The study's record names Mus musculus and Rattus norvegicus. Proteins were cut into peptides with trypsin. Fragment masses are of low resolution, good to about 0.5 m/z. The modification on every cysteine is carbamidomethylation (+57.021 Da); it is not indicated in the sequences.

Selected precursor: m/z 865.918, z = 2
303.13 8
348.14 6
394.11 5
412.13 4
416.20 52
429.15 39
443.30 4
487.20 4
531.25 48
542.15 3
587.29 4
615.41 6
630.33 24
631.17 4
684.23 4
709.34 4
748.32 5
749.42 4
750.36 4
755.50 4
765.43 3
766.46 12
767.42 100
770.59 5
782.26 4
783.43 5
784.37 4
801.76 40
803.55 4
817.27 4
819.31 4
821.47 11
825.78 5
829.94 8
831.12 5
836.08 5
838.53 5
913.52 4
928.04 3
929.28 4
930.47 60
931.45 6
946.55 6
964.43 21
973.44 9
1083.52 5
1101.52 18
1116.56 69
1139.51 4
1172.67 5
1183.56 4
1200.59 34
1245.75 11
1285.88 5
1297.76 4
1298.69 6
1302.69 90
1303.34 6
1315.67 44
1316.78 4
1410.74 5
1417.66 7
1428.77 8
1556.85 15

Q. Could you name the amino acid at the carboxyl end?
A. Arginine (R).

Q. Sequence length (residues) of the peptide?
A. A total of 14 residues.

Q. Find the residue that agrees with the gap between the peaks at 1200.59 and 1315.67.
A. With a residue mass of 115.03, aspartate (D) matches the gap of 115.08.

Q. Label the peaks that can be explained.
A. 303.13 [y2], 416.20 [y3], 531.25 [y4], 630.33 [y5], 767.42 [y6], 930.47 [y7], 1116.56 [y8], 1245.75 [y9], 1302.69 [y10], 1417.66 [y11], 709.34 [y11++], 766.46 [y12++], 801.76 [y13++], 429.15 [b4], 615.41 [b6], 964.43 [b8], 1101.52 [b9], 1200.59 [b10], 1315.67 [b11], 1428.77 [b12], 1556.85 [b13], 913.52 [y7-NH3], 412.13 [b4-NH3], 783.43 [b7-H2O], 946.55 [b8-H2O], 1083.52 [b9-H2O], 1183.56 [b10-NH3], 1297.76 [b11-H2O], 1298.69 [b11-NH3], 1410.74 [b12-H2O], 587.29 [a6], 631.17 [y5 M+1], 931.45 [y7 M+1], 1316.78 [b11 M+1]

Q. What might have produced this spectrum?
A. KANDGEWYHVDIQR (99%)

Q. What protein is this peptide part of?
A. Neurexin-3 (Nrxn3, Q6P9K9, Mus musculus), residues 536 to 549; it is shared, with other genes numbering 3.

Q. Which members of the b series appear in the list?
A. b4, b6, b8, b9, b10, b11, b12 and b13.

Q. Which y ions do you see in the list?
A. y2, y3, y4, y5, y6, y7, y8, y9, y10, y11, y12 and y13.

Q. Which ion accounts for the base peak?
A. m/z 767.42 corresponds to y6, i.e. the last 6 residues (HVDIQR), charge 1+.